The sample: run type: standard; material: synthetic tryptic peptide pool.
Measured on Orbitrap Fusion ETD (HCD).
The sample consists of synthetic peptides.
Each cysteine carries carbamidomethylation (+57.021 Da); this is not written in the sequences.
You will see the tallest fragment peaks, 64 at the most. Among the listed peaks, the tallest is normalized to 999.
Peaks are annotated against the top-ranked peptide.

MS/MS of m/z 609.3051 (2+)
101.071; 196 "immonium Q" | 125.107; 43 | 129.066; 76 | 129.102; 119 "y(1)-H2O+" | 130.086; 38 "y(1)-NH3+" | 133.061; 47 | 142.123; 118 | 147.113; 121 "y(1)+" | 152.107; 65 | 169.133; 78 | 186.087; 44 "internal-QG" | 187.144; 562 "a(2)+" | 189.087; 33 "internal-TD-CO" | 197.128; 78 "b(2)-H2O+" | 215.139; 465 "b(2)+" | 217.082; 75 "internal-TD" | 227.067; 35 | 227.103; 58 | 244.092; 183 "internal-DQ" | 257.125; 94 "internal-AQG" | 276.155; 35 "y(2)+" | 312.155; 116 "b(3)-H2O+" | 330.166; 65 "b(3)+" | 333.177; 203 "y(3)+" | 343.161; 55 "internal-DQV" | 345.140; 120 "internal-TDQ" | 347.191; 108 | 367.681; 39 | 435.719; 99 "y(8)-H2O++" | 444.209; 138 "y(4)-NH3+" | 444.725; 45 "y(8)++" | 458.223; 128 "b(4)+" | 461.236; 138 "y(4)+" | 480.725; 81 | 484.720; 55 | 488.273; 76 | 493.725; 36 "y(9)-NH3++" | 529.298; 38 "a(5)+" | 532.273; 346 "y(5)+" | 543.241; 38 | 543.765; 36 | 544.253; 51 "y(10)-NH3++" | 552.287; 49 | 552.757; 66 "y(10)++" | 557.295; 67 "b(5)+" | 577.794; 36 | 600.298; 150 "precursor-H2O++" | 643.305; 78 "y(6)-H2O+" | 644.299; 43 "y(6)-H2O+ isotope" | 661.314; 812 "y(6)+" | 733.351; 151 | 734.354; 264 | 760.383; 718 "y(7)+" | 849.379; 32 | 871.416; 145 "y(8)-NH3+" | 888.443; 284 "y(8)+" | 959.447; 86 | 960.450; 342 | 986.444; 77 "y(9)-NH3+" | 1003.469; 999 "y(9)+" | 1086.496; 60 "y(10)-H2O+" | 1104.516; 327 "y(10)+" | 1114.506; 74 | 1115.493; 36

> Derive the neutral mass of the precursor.
Neutral mass = 2 × (m/z − 1.00728) = 1216.596 Da.

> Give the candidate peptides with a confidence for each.
LTDQVEAQGEK
Confidence: confident, 99%
Next best: none

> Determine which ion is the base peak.
The signal at m/z 1003.469 corresponds to y(9)+, namely the last 9 residues (DQVEAQGEK), charge 1+.

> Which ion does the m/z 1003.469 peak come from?
Identity of m/z 1003.469: y(9)+ - the last 9 residues (DQVEAQGEK), charge 1+.

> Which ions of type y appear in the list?
y1, y2, y3, y4, y5, y6, y7, y8, y9 and y10.